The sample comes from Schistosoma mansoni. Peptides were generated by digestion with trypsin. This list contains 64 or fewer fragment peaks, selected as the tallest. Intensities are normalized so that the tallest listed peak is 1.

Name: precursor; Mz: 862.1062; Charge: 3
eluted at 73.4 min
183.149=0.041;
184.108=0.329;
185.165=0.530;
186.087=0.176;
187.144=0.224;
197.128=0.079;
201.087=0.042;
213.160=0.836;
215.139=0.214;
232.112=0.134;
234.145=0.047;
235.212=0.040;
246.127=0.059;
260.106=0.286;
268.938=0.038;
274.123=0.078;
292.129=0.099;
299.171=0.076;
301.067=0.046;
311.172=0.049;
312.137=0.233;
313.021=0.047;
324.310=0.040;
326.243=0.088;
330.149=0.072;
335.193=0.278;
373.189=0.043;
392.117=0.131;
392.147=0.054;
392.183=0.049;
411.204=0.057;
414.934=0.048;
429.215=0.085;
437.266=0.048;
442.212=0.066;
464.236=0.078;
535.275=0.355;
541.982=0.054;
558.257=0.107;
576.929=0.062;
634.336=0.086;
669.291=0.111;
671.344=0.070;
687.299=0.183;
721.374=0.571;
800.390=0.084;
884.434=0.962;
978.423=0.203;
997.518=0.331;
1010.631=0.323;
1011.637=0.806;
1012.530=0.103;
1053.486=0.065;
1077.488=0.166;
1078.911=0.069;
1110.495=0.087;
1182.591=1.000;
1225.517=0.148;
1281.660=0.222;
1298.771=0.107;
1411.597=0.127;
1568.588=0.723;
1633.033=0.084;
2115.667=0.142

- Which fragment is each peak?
  185.165 is a2, 186.087 is internal GQ, 201.087 is internal AE, 213.160 is b2, 234.145 is y2, 292.129 is internal YQ, 299.171 is internal GQL, 312.137 is internal PMT-H2O, 326.243 is b3, 330.149 is internal PMT, 335.193 is y3, 429.215 is internal PMTV, 464.236 is y4, 535.275 is y5, 558.257 is internal PMTVE, 634.336 is y6, 687.299 is internal PMTVEE, 721.374 is y7, 884.434 is y8, 997.518 is y9, 1012.530 is b9, 1182.591 is y11, 1281.660 is y12

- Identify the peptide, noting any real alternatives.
  VILPMTVEEYQVGQLYSVAETSK, probability 90%